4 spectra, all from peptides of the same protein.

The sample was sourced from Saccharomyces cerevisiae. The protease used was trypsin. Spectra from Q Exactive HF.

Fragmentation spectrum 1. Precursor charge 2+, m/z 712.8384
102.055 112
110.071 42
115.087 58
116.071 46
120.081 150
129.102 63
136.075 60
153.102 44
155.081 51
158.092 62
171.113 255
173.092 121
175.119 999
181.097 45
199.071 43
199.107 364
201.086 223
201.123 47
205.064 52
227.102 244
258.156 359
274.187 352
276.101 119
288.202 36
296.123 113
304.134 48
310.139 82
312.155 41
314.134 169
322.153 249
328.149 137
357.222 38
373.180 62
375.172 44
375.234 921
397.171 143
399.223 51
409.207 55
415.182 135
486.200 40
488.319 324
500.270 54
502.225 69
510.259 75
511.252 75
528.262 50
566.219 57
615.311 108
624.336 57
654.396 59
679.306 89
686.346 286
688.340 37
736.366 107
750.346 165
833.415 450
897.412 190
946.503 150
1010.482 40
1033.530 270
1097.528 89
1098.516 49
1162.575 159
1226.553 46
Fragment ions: [(175.119, "y1 +R"), (322.153, "y2 +M(ox)"), (566.219, "y4 +ED"), (679.306, "y5 +L"), (750.346, "y6 +A"), (897.412, "y7 +F"), (1010.482, "y8 +L"), (1097.528, "y9 +S"), (1226.553, "y10 +E"), (199.107, "b2 +TP"), (328.149, "b3 +E"), (415.182, "b4 +S"), (528.262, "b5 +L"), (158.092, "y1-NH3"), (258.156, "y2-CH4SO"), (373.180, "y3-CH4SO"), (502.225, "y4-CH4SO"), (615.311, "y5-CH4SO"), (686.346, "y6-CH4SO"), (833.415, "y7-CH4SO"), (1033.530, "y9-CH4SO"), (1162.575, "y10-CH4SO"), (181.097, "b2-H2O"), (310.139, "b3-H2O"), (397.171, "b4-H2O"), (510.259, "b5-H2O"), (171.113, "a2"), (500.270, "a5"), (296.123, "int PES-H2O"), (314.134, "int PES"), (102.055, "Imm-E"), (120.081, "Imm-F")]
Call: TPESLFALEDM(ox)R
ID confidence: high
Alternatives: n/a

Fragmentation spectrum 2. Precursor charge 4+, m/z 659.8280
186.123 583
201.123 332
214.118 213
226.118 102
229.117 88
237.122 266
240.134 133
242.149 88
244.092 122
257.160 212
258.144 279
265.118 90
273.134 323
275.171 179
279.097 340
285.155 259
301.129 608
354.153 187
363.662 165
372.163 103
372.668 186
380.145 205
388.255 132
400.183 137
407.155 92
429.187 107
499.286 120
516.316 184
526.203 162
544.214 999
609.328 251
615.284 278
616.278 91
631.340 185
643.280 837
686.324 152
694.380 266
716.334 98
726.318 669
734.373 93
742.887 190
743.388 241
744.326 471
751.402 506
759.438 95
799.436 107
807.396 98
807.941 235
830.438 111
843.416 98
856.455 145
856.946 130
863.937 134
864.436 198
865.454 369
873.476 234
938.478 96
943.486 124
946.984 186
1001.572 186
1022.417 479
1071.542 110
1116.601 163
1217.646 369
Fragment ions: [(275.171, "y2 +QK"), (388.255, "y3 +L"), (516.316, "y4 +Q"), (631.340, "y5 +D"), (759.438, "y6 +K"), (873.476, "y7 +N"), (1001.572, "y8 +K"), (1116.601, "y9 +D"), (1217.646, "y10 +T"), (609.328, "y10++"), (694.380, "y12++ +GI"), (751.402, "y13++ +N"), (807.941, "y14++ +I"), (865.454, "y15++ +D"), (946.984, "y16++ +Y"), (301.129, "b2 +HY"), (372.163, "b3 +A"), (429.187, "b4 +G"), (544.214, "b5 +D"), (643.280, "b6 +V"), (744.326, "b7 +T"), (372.668, "b7++"), (1022.417, "b9 +YD"), (257.160, "y2-H2O"), (258.144, "y2-NH3"), (499.286, "y4-NH3"), (856.455, "y7-NH3"), (742.887, "y13-NH3++"), (799.436, "y14-NH3++"), (856.946, "y15-NH3++"), (938.478, "y16-NH3++"), (354.153, "b3-H2O"), (526.203, "b5-H2O"), (726.318, "b7-H2O"), (363.662, "b7-H2O++"), (616.278, "b11-H2O++"), (273.134, "a2"), (615.284, "a6"), (716.334, "a7"), (201.123, "int VT"), (229.117, "int DI"), (237.122, "int TY-CO"), (242.149, "int QL"), (244.092, "int DQ"), (265.118, "int TY"), (279.097, "int YD"), (285.155, "int ING"), (380.145, "int TYD"), (400.183, "int DING"), (407.155, "int YAGD"), (743.388, "y13-NH3++ isotope")]
Call: HYAGDVTYDINGITDKNKDQLQK
ID confidence: high
Alternatives: n/a

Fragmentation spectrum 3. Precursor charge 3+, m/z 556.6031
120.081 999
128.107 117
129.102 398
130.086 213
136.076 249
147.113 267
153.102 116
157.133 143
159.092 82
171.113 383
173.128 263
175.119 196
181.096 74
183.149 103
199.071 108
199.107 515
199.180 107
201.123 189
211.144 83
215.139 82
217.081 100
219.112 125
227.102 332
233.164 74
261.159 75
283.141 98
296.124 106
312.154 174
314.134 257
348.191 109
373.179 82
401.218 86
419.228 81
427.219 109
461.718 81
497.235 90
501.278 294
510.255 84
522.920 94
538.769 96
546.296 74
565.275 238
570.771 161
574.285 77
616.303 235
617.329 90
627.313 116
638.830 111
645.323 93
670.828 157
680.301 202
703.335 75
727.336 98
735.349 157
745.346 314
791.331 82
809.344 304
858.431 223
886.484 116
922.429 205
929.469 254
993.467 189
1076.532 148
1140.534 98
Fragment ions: [(147.113, "y1 +K"), (565.275, "y4 +M(ox)RD"), (283.141, "y4++"), (680.301, "y5 +D"), (809.344, "y6 +E"), (922.429, "y7 +L"), (461.718, "y7++"), (993.467, "y8 +A"), (497.235, "y8++"), (1140.534, "y9 +F"), (570.771, "y9++"), (627.313, "y10++ +L"), (670.828, "y11++ +S"), (735.349, "y12++ +E"), (522.920, "y13+++ +P"), (199.107, "b2 +TP"), (129.102, "y1-H2O"), (130.086, "y1-NH3"), (401.218, "y3-NH3"), (501.278, "y4-CH4SO"), (616.303, "y5-CH4SO"), (745.346, "y6-CH4SO"), (791.331, "y6-H2O"), (858.431, "y7-CH4SO"), (929.469, "y8-CH4SO"), (1076.532, "y9-CH4SO"), (538.769, "y9-CH4SO++"), (638.830, "y11-CH4SO++"), (181.096, "b2-H2O"), (510.255, "b5-H2O"), (171.113, "a2"), (173.128, "int SL-CO"), (199.071, "int ES-H2O"), (201.123, "int SL"), (217.081, "int ES"), (219.112, "int FA"), (227.102, "int PE"), (233.164, "int LF-CO"), (261.159, "int LF"), (296.124, "int PES-H2O"), (314.134, "int PES"), (348.191, "int SLF"), (419.228, "int SLFA"), (427.219, "int PESL"), (574.285, "int PESLF"), (645.323, "int PESLFA"), (120.081, "Imm-F")]
Call: TPESLFALEDM(ox)RDK
ID confidence: high
Alternatives: n/a

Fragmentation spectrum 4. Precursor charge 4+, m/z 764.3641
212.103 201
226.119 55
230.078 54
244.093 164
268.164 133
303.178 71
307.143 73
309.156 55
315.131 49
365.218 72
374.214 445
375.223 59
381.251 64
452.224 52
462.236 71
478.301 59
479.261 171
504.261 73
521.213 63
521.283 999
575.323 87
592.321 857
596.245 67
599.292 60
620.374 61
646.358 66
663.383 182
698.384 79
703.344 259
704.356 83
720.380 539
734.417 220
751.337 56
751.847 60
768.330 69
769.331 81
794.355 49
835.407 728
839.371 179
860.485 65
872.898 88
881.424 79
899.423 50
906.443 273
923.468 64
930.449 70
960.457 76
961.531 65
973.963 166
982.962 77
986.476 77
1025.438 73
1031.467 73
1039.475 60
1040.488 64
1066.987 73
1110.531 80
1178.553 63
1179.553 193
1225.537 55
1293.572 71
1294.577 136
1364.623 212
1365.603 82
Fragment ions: [(303.178, "y2 +QR"), (374.214, "y3 +A"), (521.283, "y4 +F"), (592.321, "y5 +A"), (720.380, "y6 +Q"), (835.407, "y7 +D"), (906.443, "y8 +A"), (1178.553, "y11 +SNA"), (1293.572, "y12 +D"), (1364.623, "y13 +A"), (751.337, "y14++ +H"), (872.898, "y17++ +ATA"), (212.103, "b2 +NP"), (309.156, "b3 +P"), (479.261, "b5 +GI"), (663.383, "b7 +LA"), (734.417, "b8 +A"), (1110.531, "b11 +M(ox)ND"), (881.424, "b18++"), (1039.475, "b21++ +DSN"), (504.261, "y4-NH3"), (703.344, "y6-NH3"), (960.457, "y9-NH3"), (462.236, "b5-NH3"), (575.323, "b6-NH3"), (646.358, "b7-NH3"), (1179.553, "b12-H2O"), (973.963, "b20-NH3++"), (230.078, "int ND"), (244.093, "int DQ"), (268.164, "int PGI"), (315.131, "int ADQ"), (365.218, "int PPGI"), (381.251, "int PGIL"), (478.301, "int PPGIL")]
Call: NPPGILAAM(ox)NDSIATAHADSNAADQAFAQR
ID confidence: high
Alternatives: n/a

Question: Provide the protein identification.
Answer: Myosin-3 (MYO3, P36006).

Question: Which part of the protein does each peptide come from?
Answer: NPPGILAAMNDSIATAHADSNAADQAFAQR (475-504), HYAGDVTYDINGITDKNKDQLQK (525-547), TPESLFALEDMR (703-714), TPESLFALEDMRDK (703-716).

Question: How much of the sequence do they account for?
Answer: They cover 5% of the protein, 67 of its 1272 residues.